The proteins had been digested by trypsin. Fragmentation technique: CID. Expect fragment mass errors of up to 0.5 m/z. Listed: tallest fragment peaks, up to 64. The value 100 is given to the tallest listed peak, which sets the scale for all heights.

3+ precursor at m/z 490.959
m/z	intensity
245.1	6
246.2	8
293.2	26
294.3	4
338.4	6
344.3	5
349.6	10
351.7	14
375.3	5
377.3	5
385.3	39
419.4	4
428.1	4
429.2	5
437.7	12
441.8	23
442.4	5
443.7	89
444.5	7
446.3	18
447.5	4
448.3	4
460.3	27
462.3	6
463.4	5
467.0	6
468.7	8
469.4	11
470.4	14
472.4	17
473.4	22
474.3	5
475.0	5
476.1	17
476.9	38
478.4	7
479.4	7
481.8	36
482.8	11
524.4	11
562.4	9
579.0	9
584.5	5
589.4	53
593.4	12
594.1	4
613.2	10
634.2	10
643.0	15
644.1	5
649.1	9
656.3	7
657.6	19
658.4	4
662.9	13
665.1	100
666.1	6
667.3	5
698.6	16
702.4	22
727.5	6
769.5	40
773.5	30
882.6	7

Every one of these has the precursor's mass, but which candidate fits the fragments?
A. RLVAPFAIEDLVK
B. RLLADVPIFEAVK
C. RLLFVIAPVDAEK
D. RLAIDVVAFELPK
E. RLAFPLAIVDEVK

RLAFPLAIVDEVK, listed as E.

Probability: 0.99
Annotated peaks:
246.2: y2
293.2: b5^2
349.6: b6^2
351.7: y6^2
375.3: y3
385.3: b7^2
441.8: b8^2
443.7: y8^2
460.3: a4
470.4: b4-H2O
589.4: y5
649.1: y12-H2O^2
662.9: b12^2
698.6: b6
702.4: y6
769.5: b7
773.5: y7
882.6: b8